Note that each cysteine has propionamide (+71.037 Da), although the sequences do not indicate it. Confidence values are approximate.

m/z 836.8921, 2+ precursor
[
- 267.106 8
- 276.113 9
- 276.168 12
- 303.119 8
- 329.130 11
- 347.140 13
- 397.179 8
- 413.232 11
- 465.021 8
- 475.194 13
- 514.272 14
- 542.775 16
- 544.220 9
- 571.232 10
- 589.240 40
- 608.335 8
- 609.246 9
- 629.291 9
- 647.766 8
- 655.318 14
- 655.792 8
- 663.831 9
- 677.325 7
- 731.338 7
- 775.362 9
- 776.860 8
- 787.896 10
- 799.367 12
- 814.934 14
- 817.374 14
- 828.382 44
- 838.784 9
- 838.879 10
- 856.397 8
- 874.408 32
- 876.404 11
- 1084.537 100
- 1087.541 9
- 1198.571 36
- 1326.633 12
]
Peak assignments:
276.168 y2
413.232 y3
514.272 y4
629.291 y5
817.374 y7
874.408 y8
1084.537 y10
542.775 y10^2+
1198.571 y11
1326.633 y12
663.831 y12^2+
347.140 b3
475.194 b4
589.240 b5
799.367 b7
856.397 b8
655.318 y12-NH3^2+
329.130 b3-H2O
571.232 b5-H2O
828.382 p-NH3^2+
Leading candidate: CTAQNPLGSTDTHTR
Probability: 99%
Modifications: only the fixed ones | Molecular formula: C66H109N23O26S | Monoisotopic mass: 1671.7635 Da | Mass error: +3.7 ppm | Share of listed intensity explained: 71% | Bonds covered: 9 of 14 | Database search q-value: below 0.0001 | Protein match: Immunoglobulin superfamily member 21 (IGSF21, Q96ID5) | Position in protein: 413-427 | Protein's organism: Homo sapiens | Precursor neutral mass: 1671.770 Da

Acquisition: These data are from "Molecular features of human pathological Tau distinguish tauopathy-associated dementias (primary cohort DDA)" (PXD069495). Origin (species): Homo sapiens. Sample conditions: material: cerebral cortex; clinical group: Alzheimer disease; extract: sarkosyl-insoluble fraction. Peptides were generated by digestion with trypsin. Spectra were acquired on timsTOF Pro.